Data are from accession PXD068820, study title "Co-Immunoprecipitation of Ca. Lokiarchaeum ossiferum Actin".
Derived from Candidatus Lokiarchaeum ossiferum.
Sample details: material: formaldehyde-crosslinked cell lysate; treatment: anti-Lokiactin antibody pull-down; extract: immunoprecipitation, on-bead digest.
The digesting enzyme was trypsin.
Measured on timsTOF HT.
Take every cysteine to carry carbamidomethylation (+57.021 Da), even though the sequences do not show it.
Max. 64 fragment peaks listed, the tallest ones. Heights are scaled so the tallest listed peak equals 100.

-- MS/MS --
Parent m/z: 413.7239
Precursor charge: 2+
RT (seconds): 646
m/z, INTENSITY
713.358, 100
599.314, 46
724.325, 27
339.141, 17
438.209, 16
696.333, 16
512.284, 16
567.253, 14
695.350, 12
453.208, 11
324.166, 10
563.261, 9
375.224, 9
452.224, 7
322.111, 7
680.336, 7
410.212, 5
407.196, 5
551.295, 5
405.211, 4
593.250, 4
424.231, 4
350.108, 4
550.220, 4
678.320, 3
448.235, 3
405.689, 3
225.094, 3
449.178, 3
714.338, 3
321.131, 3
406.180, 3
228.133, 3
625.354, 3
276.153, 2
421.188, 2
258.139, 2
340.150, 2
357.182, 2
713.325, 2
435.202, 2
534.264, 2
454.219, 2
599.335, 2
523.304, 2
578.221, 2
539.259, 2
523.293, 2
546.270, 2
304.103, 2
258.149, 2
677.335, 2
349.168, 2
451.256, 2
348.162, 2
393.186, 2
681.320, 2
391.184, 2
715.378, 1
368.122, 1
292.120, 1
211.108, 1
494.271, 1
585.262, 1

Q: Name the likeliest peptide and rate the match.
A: INSHLDK
How sure: 98%

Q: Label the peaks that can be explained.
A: 211.11 (b2-17), 228.13 (b2), 321.13 (int(NSH-18)), 339.14 (int(NSH)), 357.18 (y6^2), 375.22 (y3), 405.21 (precursor-17^2), 424.23 (a4), 435.20 (b4-17), 452.22 (b4), 453.21 (int(SHLD)), 494.27 (y4-18), 512.28 (y4), 599.31 (y5), 680.34 (b6), 695.35 (y6-18), 696.33 (y6-17), 713.36 (y6)

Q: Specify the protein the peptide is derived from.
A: Uncharacterized protein (NEF87_004486, A0ABY6HXW5), residues 6005 to 6011.

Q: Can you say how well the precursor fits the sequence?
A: Using the theoretical m/z of 413.7245, one obtains an error of -1.5 ppm.

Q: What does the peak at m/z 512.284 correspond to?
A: m/z 512.284 is y4: the last 4 residues (HLDK), charge 1+.